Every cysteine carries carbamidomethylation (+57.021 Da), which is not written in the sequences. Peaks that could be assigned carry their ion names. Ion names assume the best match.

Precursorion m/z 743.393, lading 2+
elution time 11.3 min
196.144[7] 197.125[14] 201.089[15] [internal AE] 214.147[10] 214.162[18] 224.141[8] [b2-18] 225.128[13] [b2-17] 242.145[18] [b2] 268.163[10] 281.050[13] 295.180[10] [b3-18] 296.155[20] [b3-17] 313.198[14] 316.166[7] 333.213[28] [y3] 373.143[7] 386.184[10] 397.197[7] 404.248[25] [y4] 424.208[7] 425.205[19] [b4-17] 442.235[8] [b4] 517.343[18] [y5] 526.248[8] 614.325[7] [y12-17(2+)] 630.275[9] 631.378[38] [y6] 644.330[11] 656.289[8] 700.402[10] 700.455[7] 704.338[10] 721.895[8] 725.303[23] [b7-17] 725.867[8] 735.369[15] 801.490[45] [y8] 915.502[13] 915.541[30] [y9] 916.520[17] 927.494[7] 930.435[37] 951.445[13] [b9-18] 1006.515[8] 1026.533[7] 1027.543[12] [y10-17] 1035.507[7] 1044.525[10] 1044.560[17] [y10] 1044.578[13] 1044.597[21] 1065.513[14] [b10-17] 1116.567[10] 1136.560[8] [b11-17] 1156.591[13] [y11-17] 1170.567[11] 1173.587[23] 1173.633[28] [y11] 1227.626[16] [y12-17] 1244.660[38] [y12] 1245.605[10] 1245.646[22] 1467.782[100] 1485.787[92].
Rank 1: QLAEENGINLASVK
Confidence: 90%
Molecular formula: C63H108N18O23
Bonds covered: 9 of 13
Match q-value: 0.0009
Observed mass: 1484.771 Da
Order not shown by the fragments: Q1-L2, G7-I8, S12-K14

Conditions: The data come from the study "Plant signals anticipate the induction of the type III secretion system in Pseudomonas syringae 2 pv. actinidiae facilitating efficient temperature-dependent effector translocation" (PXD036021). The biological material was derived from Pseudomonas syringae. The peptides come from proteins digested with trypsin. Instrument | TripleTOF 5600.